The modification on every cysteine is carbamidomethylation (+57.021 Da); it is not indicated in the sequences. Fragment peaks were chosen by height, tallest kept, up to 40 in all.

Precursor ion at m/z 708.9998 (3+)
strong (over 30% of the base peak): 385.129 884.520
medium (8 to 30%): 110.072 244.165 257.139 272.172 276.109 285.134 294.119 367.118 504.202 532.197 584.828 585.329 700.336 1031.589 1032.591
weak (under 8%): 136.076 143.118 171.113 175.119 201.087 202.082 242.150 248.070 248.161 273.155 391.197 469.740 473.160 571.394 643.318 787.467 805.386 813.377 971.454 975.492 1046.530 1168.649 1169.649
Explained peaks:
imm. H: 110.07
imm. Y: 136.08
y1: 175.12
y8++: 469.74
y14++: 813.38
Putative peptide: AAEDIVENDVMAHHYSPAR
Match probability: 60%
Likely co-fragmented peptide: SGGVGGRPSSEILGGAHLGGIGNTGGNAEPR/4 at m/z 708.61, with b3 202.08, y2 272.17, y6 643.32, y7 700.34, b11 971.45

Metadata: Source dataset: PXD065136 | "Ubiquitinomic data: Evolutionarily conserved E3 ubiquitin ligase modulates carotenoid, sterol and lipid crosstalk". The sample originates from Phaffia rhodozyma. The study asks how the E3 ubiquitin ligase PTR1 regulates carotenoid, sterol and lipid metabolism in the astaxanthin-producing yeast Xanthophyllomyces dendrorhous. Ubiquitinated peptides from wild-type strain CBS 6938 cells were compared with those from a PTR1-disrupted mutant. The digestion used trypsin. Measured on Q Exactive HF-X (HCD).